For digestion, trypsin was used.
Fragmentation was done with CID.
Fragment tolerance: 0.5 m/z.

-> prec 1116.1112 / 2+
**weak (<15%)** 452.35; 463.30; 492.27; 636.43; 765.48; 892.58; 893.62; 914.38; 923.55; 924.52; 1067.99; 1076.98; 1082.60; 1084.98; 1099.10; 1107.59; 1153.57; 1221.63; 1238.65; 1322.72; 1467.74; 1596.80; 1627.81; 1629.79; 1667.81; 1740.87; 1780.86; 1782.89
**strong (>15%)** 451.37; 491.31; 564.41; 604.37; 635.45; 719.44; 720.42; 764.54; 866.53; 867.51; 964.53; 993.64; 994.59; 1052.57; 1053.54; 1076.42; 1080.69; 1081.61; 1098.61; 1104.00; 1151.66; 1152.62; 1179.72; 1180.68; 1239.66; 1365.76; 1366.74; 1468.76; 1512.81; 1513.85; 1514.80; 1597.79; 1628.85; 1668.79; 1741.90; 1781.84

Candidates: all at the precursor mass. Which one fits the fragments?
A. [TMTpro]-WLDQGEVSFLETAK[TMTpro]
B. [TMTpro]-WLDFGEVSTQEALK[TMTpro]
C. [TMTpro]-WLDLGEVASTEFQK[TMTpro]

[TMTpro]-WLDFGEVSTQEALK[TMTpro], option B.

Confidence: 99%
Assignments: 451.37: y1; 564.41: y2; 635.45: y3; 764.54: y4; 892.58: y5; 993.64: y6; 1080.69: y7; 1179.72: y8; 1365.76: y10; 1512.81: y11; 1627.81: y12; 1740.87: y13; 491.31: b1; 604.37: b2; 719.44: b3; 866.53: b4; 923.55: b5; 1052.57: b6; 1151.66: b7; 1238.65: b8; 1467.74: b10; 1596.80: b11; 1667.81: b12; 1780.86: b13; 463.30: a1; 452.35: y1 M+1; 492.27: b1 M+1; 636.43: y3 M+1; 720.42: b3 M+1; 765.48: y4 M+1; 867.51: b4 M+1